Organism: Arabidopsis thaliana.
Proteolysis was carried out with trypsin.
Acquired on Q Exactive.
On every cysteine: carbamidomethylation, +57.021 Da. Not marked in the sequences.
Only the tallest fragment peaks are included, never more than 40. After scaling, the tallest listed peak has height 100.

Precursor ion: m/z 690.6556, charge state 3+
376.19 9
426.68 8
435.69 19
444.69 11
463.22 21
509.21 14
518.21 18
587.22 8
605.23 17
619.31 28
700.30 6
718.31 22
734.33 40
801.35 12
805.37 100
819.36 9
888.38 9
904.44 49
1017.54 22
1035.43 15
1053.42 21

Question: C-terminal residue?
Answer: It is lysine (K).

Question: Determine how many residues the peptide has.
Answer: Peptide length = 19 residues.

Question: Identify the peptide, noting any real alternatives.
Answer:
#1 QM[Oxidation]AEEITSM[Oxidation]LVADGVSNDK (confident)

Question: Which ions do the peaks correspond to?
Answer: y8 at 805.37; y9 at 904.44; y7 at 734.33; y6 at 619.31; y10 at 1017.54; b6 at 718.31; b9 at 1053.42; y4 at 463.22; b5 at 605.23; b9-H2O at 1035.43; b7-H2O at 801.35; b8-H2O at 888.38; y3 at 376.19; b7 at 819.36; b5-H2O at 587.22; b6-H2O at 700.30